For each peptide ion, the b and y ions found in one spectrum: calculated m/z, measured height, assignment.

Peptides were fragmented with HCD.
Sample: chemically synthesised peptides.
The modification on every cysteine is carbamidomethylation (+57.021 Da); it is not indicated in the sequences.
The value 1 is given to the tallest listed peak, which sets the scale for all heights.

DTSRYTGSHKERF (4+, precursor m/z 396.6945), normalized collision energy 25
	217.082 : 0.04 = b2+
	290.166 : 0.02 = y4++
	358.696 : 0.03 = y5++
	402.212 : 0.02 = y6++
	427.555 : 0.04 = y10+++
	430.722 : 0.14 = y7++
	451.230 : 0.06 = y3+
	456.565 : 1.00 = y11+++
	460.215 : 0.02 = b4+
	481.246 : 0.08 = y8++
	490.248 : 0.24 = y12+++
	562.778 : 0.02 = y9++
	579.325 : 0.04 = y4+

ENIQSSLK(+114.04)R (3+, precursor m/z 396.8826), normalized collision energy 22
	175.119 : 0.15 = y1+
	209.132 : 0.05 = y2++
	244.093 : 0.13 = b2+
	265.674 : 0.15 = y3++
	309.190 : 0.26 = y4++
	352.706 : 1.00 = y5++
	357.177 : 0.05 = b3+
	416.735 : 0.34 = y6++
	417.257 : 0.46 = y2+
	473.277 : 0.27 = y7++
	485.235 : 0.03 = b4+
	530.341 : 0.35 = y3+
	572.267 : 0.01 = b5+
	617.373 : 0.20 = y4+
	704.405 : 0.34 = y5+
	832.464 : 0.06 = y6+

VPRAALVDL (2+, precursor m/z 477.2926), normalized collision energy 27
	132.102 : 0.36 = y1+
	247.129 : 0.84 = y2+
	304.698 : 0.06 = b6++
	346.197 : 0.04 = y3+
	353.230 : 0.02 = b3+
	354.232 : 0.03 = b7++
	411.745 : 0.21 = b8++
	427.758 : 0.01 = y8++
	495.304 : 0.11 = b5+
	608.388 : 0.80 = b6+
	707.456 : 1.00 = b7+
	757.457 : 0.02 = y7+
	822.483 : 0.66 = b8+
	854.509 : 0.07 = y8+

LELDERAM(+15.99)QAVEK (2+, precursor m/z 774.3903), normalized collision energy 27
	147.113 : 0.67 = y1+
	243.134 : 0.67 = b2+
	276.155 : 1.00 = y2+
	539.271 : 1.00 = y9++
	587.282 : 0.67 = b10++
	653.327 : 0.67 = y11++
	1173.557 : 0.33 = b10+
	1272.625 : 0.67 = b11+
	1401.668 : 0.67 = b12+

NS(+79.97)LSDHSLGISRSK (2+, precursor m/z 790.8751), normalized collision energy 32
	147.113 : 0.11 = y1+
	390.246 : 0.09 = y3+
	477.278 : 0.47 = y4+
	492.783 : 0.52 = y9++
	550.296 : 0.13 = y10++
	590.362 : 0.15 = y5+
	593.812 : 0.33 = y11++
	647.383 : 0.84 = y6+
	650.354 : 0.38 = y12++
	760.468 : 0.55 = y7+
	847.500 : 1.00 = y8+
	984.559 : 0.83 = y9+
	1099.585 : 0.28 = y10+
	1186.617 : 0.62 = y11+

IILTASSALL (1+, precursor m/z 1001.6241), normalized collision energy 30
	227.175 : 1.00 = b2+
	245.186 : 0.09 = y2+
	340.259 : 0.37 = b3+
	441.307 : 0.37 = b4+
	512.344 : 0.33 = b5+
	561.324 : 0.04 = y6+
	599.376 : 0.17 = b6+
	662.372 : 0.03 = y7+
	686.408 : 0.10 = b7+
	757.445 : 0.27 = b8+
	870.529 : 0.07 = b9+

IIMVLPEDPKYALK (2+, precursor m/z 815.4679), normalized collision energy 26
	147.113 : 0.02 = y1+
	227.175 : 0.18 = b2+
	260.197 : 0.02 = y2+
	331.234 : 0.01 = y3+
	358.216 : 0.28 = b3+
	457.284 : 0.48 = b4+
	530.787 : 0.10 = y9++
	570.368 : 0.14 = b5+
	587.329 : 0.10 = y10++
	636.864 : 0.04 = y11++
	702.384 : 0.18 = y12++
	719.445 : 0.19 = y6+
	758.926 : 0.03 = y13++
	834.472 : 0.03 = y7+
	911.491 : 0.01 = b8+
	963.515 : 0.01 = y8+
	1060.567 : 1.00 = y9+
	1173.651 : 0.25 = y10+
	1272.720 : 0.08 = y11+
	1403.760 : 0.07 = y12+

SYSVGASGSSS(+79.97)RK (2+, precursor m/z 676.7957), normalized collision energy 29
	147.113 : 0.12 = y1+
	251.103 : 0.45 = b2+
	338.135 : 0.45 = b3+
	508.232 : 0.16 = y10++
	551.748 : 0.25 = y11++
	788.330 : 0.32 = y7+
	859.367 : 0.26 = y8+
	916.388 : 1.00 = y9+
	1102.489 : 0.16 = y11+